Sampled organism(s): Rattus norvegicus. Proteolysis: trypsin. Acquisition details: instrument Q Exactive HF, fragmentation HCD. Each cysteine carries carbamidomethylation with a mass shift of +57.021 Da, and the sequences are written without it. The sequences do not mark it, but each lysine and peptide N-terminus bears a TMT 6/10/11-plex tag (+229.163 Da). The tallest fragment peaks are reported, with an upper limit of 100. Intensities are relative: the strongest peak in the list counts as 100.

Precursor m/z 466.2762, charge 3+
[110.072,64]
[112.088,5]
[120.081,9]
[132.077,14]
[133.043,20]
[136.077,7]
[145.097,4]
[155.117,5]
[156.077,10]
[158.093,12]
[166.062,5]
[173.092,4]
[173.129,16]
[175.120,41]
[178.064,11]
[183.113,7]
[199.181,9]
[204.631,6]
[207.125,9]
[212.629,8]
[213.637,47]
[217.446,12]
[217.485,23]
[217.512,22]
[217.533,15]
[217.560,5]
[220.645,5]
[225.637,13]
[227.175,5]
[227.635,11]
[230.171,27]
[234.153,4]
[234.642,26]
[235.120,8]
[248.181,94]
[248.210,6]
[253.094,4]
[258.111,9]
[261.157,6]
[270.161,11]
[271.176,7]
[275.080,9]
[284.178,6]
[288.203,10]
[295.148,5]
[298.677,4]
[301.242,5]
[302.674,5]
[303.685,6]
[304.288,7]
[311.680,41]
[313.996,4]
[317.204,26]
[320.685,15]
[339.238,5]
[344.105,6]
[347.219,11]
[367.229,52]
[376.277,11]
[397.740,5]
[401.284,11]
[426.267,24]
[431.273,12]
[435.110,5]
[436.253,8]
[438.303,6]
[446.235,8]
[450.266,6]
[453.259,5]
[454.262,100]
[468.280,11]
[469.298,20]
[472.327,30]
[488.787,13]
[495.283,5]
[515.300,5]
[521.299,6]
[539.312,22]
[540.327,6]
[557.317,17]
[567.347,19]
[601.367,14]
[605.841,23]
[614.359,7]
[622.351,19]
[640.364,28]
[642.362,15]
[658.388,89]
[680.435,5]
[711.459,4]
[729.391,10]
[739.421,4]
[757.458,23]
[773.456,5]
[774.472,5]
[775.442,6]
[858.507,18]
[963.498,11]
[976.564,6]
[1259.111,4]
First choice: HTATVGEALLR
Estimated probability: 0.99
Monoisotopic mass: 1395.8037 Da; Mass error: +2.2 ppm; Matched intensity: 42%; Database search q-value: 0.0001; From protein: Golgin subfamily A member 4 (Golga4, Q5U4E6); Neutral mass: 1395.807 Da
Ions assigned: 110.072 -> imm(H) | 112.088 -> imm(R-NH3) | 158.093 -> y1-NH3 | 175.120 -> y1 | 225.637 -> b2-H2O++ | 230.171 -> cleaved tag | 234.642 -> b2++ | 258.111 -> int GEA | 261.157 -> b3-H2O++ | 270.161 -> b3++ | 271.176 -> y2-NH3 | 288.203 -> y2 | 311.680 -> b4-H2O++ | 320.685 -> b4++ | 339.238 -> a1 | 367.229 -> b1 | 401.284 -> y3 | 450.266 -> b2-H2O | 468.280 -> b2 | 472.327 -> y4 | 521.299 -> b3-H2O | 539.312 -> b3 | 601.367 -> y5 | 622.351 -> b4-H2O | 640.364 -> b4 | 658.388 -> y6 | 739.421 -> b5 | 757.458 -> y7 | 858.507 -> y8